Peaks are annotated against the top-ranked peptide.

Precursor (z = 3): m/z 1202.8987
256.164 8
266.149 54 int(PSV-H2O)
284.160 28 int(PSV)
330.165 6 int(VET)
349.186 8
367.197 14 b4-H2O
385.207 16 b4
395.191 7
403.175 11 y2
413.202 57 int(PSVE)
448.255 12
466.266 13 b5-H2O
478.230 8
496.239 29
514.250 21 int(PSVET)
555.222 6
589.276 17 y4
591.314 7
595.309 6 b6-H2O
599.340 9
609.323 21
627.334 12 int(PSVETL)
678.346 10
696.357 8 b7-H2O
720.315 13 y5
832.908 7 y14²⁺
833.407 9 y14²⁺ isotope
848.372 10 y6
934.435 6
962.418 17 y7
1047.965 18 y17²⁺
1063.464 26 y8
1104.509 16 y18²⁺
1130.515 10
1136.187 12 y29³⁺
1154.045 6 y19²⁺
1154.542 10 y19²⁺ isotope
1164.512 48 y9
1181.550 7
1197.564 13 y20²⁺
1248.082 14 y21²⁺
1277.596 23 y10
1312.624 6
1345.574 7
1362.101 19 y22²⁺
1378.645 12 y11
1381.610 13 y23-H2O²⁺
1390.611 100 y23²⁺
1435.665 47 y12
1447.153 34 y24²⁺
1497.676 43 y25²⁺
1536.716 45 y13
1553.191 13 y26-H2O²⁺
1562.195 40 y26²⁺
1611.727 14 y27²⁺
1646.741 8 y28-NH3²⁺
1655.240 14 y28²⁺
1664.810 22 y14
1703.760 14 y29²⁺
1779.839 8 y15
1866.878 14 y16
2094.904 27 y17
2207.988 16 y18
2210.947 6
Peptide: SLPSVETLGC(+125.05)TSVIC(+125.05)SDKTGTLTTNQMSVC(+125.05)R
Match probability: 99%
Molecular formula: C149H248N40O55S4 | Theoretical neutral mass: 3605.6722 Da | Mass error: +0.6 ppm | Explained intensity: 86% | Bond coverage: 27 of 30 | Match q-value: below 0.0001

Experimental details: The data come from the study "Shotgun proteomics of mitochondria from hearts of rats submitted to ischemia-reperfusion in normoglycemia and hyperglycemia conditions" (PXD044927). Origin (species): Rattus norvegicus. Recorded for this sample: material: cardiac mitochondria; treatment: ex vivo ischemia-reperfusion; medium: hyperglycemic Krebs-Henseleit buffer. For digestion, trypsin was used. Tandem mass spectra were obtained on Q Exactive HF.